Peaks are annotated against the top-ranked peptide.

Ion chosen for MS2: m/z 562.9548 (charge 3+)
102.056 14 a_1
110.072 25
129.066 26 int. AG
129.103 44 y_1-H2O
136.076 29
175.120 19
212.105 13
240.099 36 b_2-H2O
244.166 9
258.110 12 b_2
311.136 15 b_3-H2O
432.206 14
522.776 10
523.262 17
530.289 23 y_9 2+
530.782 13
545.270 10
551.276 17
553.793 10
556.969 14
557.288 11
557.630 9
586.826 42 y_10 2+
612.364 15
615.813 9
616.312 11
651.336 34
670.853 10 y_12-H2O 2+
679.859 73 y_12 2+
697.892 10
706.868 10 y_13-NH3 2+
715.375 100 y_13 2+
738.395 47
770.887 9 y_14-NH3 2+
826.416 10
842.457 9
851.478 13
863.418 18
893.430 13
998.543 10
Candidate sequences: {"EQAGELAREAEEARK": "90%"}
Modifications: none
Theoretical neutral mass: 1685.8333 Da
Precursor mass error: +5.5 ppm
Bonds covered: 4 of 14
Protein match: Methyl-accepting chemotaxis (MCP) signaling domain protein (DEACI_0302, A0A8S0X739)
Residues: 176-190
Neutral mass: 1685.843 Da
Residues whose order the peaks leave open: E1-Q2, G4-E5, A7-K15

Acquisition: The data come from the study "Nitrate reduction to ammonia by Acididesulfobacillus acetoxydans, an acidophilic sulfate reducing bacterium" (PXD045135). The sample analysed here came from Acididesulfobacillus acetoxydans. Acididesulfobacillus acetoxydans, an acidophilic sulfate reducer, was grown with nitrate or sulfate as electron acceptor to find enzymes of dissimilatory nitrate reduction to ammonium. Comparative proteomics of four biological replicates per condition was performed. Recorded for this sample: strain: DSM 29876; material: cells; medium: anoxic basal medium with glycerol and yeast extract; time: mid-exponential phase; treatment: nitrate as electron acceptor (20 mM nitrate). Protease used: trypsin. Setup: Orbitrap Exploris 480, HCD.